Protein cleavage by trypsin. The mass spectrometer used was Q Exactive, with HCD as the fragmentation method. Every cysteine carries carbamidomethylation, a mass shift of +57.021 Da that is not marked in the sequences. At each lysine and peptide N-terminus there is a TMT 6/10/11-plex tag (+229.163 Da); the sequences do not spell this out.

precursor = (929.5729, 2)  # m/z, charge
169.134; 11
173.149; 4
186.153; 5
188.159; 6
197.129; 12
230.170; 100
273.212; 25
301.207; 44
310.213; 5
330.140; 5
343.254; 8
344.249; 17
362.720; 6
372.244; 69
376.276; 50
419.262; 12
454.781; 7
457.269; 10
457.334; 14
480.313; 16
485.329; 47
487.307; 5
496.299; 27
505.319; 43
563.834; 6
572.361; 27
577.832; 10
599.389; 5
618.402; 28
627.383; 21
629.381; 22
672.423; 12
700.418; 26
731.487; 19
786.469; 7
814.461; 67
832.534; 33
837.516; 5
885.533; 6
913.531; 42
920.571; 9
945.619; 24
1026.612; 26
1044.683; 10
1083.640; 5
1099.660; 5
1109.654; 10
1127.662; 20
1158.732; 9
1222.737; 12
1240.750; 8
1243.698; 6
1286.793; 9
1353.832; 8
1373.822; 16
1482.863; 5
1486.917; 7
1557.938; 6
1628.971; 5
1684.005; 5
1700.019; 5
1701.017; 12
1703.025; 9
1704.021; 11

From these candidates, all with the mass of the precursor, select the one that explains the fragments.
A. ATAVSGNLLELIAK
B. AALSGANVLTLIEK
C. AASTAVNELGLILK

Candidate B, AALSGANVLTLIEK. Matching b and y ions: 6 for A, 25 for B and 6 for C.

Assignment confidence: confident
Explained peaks: 230.170 -> whole tag | 273.212 -> a1 | 301.207 -> b1 | 330.140 -> SGAN internal | 344.249 -> a2 | 372.244 -> b2 | 376.276 -> y1 | 457.269 -> TLIE internal | 457.334 -> a3 | 485.329 -> b3 | 487.307 -> y2-H2O | 505.319 -> y2 | 572.361 -> b4 | 618.402 -> y3 | 629.381 -> b5 | 672.423 -> a6 | 700.418 -> b6 | 731.487 -> y4 | 786.469 -> a7 | 814.461 -> b7 | 832.534 -> y5 | 885.533 -> a8 | 913.531 -> b8 | 920.571 -> prec-H2O^2 | 945.619 -> y6 | 1026.612 -> b9 | 1044.683 -> y7 | 1099.660 -> a10 | 1109.654 -> b10-H2O | 1127.662 -> b10 | 1158.732 -> y8 | 1222.737 -> b11-H2O | 1240.750 -> b11 | 1286.793 -> y10 | 1353.832 -> b12 | 1373.822 -> y11 | 1482.863 -> b13 | 1486.917 -> y12 | 1557.938 -> y13